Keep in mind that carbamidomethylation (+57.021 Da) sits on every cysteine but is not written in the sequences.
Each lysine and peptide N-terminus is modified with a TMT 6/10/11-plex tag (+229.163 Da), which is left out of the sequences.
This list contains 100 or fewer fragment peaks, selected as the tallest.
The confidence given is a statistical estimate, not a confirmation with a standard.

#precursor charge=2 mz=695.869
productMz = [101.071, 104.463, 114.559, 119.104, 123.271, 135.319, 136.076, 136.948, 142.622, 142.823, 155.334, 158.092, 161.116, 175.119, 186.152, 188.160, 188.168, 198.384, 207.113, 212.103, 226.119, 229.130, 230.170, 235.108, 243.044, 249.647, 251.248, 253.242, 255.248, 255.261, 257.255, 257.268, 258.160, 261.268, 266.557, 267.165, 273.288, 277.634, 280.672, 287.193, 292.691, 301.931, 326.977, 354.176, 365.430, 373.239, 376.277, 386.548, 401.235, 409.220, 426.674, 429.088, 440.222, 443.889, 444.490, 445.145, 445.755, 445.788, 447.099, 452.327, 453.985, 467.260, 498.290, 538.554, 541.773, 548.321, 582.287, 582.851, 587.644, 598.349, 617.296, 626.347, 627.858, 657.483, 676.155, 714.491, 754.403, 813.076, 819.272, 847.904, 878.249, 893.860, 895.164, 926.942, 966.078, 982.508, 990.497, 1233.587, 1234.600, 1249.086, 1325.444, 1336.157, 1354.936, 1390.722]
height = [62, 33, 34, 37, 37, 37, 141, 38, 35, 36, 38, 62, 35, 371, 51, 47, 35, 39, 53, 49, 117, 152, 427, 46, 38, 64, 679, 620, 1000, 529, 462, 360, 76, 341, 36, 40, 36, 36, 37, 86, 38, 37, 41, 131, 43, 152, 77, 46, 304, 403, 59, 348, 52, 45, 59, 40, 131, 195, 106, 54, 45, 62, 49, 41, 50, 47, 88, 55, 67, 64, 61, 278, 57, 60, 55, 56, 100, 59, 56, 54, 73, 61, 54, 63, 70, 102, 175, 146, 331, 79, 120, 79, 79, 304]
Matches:
* GNPQQIDYAR (prob. 99%)
Chemical formula: C57[13C]4H96N17[15N]O19 | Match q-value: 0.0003 | Order not shown by the fragments: I6-D7, Y8-A9
Peaks accounted for:
whole tag	230.170
y3	409.220
y1	175.119
parent	1390.722
b2	401.235
b4	626.347
y8	990.497
a2	373.239
y2-NH3	229.130
Imm-Y	136.076
b7	982.508
b5	754.403
b1	287.193
a4	598.349
Imm-Q	101.071
y1-NH3	158.092
b3	498.290

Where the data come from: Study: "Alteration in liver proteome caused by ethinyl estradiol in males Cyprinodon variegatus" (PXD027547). The material is from Cyprinodon variegatus. The sample: run type: fraction series; material: liver; sex: male; TMT mix: 5 ethinyl estradiol 100 ng/L pools and 5 solvent control (DMSO) pools; time: 7 days exposure. The digesting enzyme was trypsin. MS used: LTQ Orbitrap Elite.